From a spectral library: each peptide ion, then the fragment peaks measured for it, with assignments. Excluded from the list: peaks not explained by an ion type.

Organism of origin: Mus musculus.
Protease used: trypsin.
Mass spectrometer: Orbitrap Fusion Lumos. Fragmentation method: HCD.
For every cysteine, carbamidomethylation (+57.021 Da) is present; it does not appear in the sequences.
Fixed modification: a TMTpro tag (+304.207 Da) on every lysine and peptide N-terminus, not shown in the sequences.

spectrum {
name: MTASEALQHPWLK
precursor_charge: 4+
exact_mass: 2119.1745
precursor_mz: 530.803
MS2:
mz:104.053 int:375 "immonium M",
mz:110.071 int:613 "immonium H",
mz:305.215 int:114 "intact tag",
mz:424.272 int:307 "y4 2+",
mz:451.320 int:786 "y1",
mz:492.802 int:94 "y5 2+",
mz:564.405 int:747 "y2",
mz:648.893 int:91 "y8 2+",
mz:750.485 int:349 "y3",
mz:847.537 int:999 "y4"
}
Posterior probability: 0.99

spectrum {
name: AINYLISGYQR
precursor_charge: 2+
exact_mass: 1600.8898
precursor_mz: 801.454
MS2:
mz:136.076 int:999 "immonium Y",
mz:158.092 int:74 "y1-NH3",
mz:175.119 int:519 "y1",
mz:201.123 int:146 "internal-IS",
mz:228.135 int:87 "internal-IN",
mz:278.113 int:97 "internal-NY",
mz:286.151 int:202 "y2-NH3",
mz:292.129 int:95 "internal-YQ",
mz:303.177 int:78 "y2",
mz:305.214 int:313 "intact tag",
mz:348.257 int:278 "a1",
mz:376.251 int:626 "b1",
mz:391.197 int:348 "internal-INY",
mz:489.335 int:294 "b2",
mz:504.282 int:86 "internal-INYL",
mz:523.264 int:224 "y4",
mz:593.270 int:121 "y5-NH3",
mz:603.379 int:560 "b3",
mz:610.292 int:207 "y5",
mz:723.379 int:171 "y6",
mz:738.445 int:170 "a4",
mz:766.443 int:489 "b4",
mz:792.939 int:73 "precursor-NH3 2+",
mz:836.461 int:174 "y7",
mz:851.533 int:70 "a5",
mz:879.526 int:480 "b5",
mz:992.607 int:155 "b6",
mz:999.526 int:254 "y8",
mz:1079.644 int:77 "b7",
mz:1096.541 int:142 "y9-NH3",
mz:1113.569 int:476 "y9",
mz:1226.658 int:404 "y10"
}
Posterior probability: 0.99

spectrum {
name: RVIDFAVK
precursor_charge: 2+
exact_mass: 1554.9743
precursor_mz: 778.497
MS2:
mz:305.215 int:156 "intact tag",
mz:451.321 int:247 "y1",
mz:461.317 int:149 "b1",
mz:532.391 int:35 "a2",
mz:543.360 int:42 "b2-NH3",
mz:550.390 int:80 "y2",
mz:560.385 int:32 "b2",
mz:621.427 int:35 "y3",
mz:645.476 int:34 "a3",
mz:656.444 int:27 "b3-NH3",
mz:673.470 int:51 "b3",
mz:768.496 int:247 "y4",
mz:769.983 int:251 "precursor-NH3 2+",
mz:771.469 int:128 "b4-NH3",
mz:788.496 int:999 "b4",
mz:883.525 int:35 "y5",
mz:918.541 int:37 "b5-NH3",
mz:935.567 int:50 "b5",
mz:978.609 int:34 "a6",
mz:989.573 int:73 "b6-NH3",
mz:1006.603 int:73 "b6",
mz:1077.679 int:144 "a7",
mz:1088.644 int:52 "b7-NH3",
mz:1105.671 int:137 "b7"
}
Posterior probability: 0.99

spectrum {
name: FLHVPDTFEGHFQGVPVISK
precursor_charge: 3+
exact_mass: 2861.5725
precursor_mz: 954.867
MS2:
mz:110.071 int:254 "immonium H",
mz:120.081 int:110 "immonium F",
mz:169.134 int:58 "internal-VP-CO",
mz:197.128 int:76 "internal-VP",
mz:257.139 int:52 "internal-HF-CO",
mz:285.136 int:55 "internal-HF",
mz:305.215 int:184 "intact tag",
mz:314.134 int:53 "internal-PDT",
mz:451.320 int:314 "y1",
mz:452.283 int:319 "b1",
mz:537.374 int:52 "a2",
mz:538.353 int:395 "y2",
mz:565.367 int:324 "b2",
mz:651.436 int:300 "y3",
mz:674.430 int:213 "a3",
mz:695.872 int:65 "b9 2+",
mz:702.426 int:693 "b3",
mz:724.382 int:114 "b10 2+",
mz:773.500 int:140 "a4",
mz:792.913 int:171 "b11 2+",
mz:793.412 int:225 "b11 2+ isotope",
mz:801.496 int:572 "b4",
mz:847.558 int:999 "y5",
mz:866.444 int:83 "b12 2+",
mz:866.951 int:147 "b12 2+ isotope",
mz:930.473 int:54 "b13 2+",
mz:930.976 int:105 "b13 2+ isotope",
mz:946.626 int:51 "y6",
mz:958.986 int:116 "b14 2+",
mz:959.483 int:227 "b14 2+ isotope",
mz:1003.647 int:110 "y7",
mz:1013.578 int:72 "b6",
mz:1447.758 int:51 "b10"
}
Posterior probability: 0.99

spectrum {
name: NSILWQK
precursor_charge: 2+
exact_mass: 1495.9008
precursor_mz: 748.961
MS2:
mz:159.092 int:95 "immonium W",
mz:305.215 int:480 "intact tag",
mz:419.258 int:389 "b1",
mz:451.320 int:895 "y1",
mz:478.295 int:134 "a2",
mz:488.278 int:92 "b2-H2O",
mz:506.290 int:635 "b2",
mz:561.371 int:54 "y2-H2O",
mz:562.352 int:141 "y2-NH3",
mz:579.379 int:489 "y2",
mz:591.380 int:314 "a3",
mz:601.361 int:128 "b3-H2O",
mz:704.464 int:106 "a4",
mz:715.435 int:61 "b4-NH3",
mz:732.459 int:999 "b4",
mz:740.447 int:116 "precursor-NH3 2+",
mz:765.459 int:650 "y3",
mz:878.537 int:562 "y4",
mz:890.547 int:188 "a5",
mz:918.538 int:347 "b5",
mz:991.630 int:66 "y5",
mz:1018.602 int:50 "a6",
mz:1046.598 int:307 "b6",
mz:1078.662 int:102 "y6"
}
Posterior probability: 0.99